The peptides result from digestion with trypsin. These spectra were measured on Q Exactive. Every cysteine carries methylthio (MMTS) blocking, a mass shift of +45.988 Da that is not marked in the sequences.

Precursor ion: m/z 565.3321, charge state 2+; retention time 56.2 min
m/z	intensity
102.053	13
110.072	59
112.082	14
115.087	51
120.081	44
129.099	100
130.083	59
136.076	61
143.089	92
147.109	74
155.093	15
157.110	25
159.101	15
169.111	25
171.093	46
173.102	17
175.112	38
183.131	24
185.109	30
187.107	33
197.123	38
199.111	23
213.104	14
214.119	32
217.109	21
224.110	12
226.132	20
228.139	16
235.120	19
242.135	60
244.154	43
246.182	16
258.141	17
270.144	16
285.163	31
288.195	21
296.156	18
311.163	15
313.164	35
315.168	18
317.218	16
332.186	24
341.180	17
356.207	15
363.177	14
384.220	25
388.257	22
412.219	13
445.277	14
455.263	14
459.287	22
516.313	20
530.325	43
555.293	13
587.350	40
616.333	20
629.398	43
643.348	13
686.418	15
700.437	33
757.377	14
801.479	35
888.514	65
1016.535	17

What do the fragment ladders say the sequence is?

The uncharged mass of the precursor at m/z 565.3321 (2+) is 1128.650 Da.

Series: y; read from: C-terminus; start: water plus a proton (19.018):
y2 246.182: +227.164 = a mass that would fit K + V
y3 317.218: +71.036 = A
y4 388.257: +71.039 = A
y5 459.287: +71.030 = A
y6 530.325: +71.038 = A
y7 629.398: +99.073 = V
y8 700.437: +71.039 = A
y9 801.479: +101.042 = T
y10 888.514: +87.035 = S
Gap from the last y ion to MH+: 241.14 = a mass that would fit L/I + Q

That gives [gap 241.14]STAVAAAA[gap 227.164]; these steps do not settle the rest.

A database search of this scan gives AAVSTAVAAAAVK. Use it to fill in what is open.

241.14 Da is AAV, whose residues add up to 241.143.
227.164 Da is VK, whose residues add up to 227.163.
Calculated mass 1128.650 Da; observed 1128.650 Da.

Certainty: 99%
Interpreted peaks:
y(2)	246.182
y(3)	317.218
y(4)	388.257
y(5)	459.287
y(6)	530.325
y(7)	629.398
y(8)	700.437
y(9)	801.479
y(10)	888.514
b(5)-H2O	412.219
a(2)	115.087
Probably co-isolated: INTNVAALNAK, 2+, precursor 564.82. Ions: y(4) 445.277, y(5) 516.313, y(6) 587.350, y(7) 686.418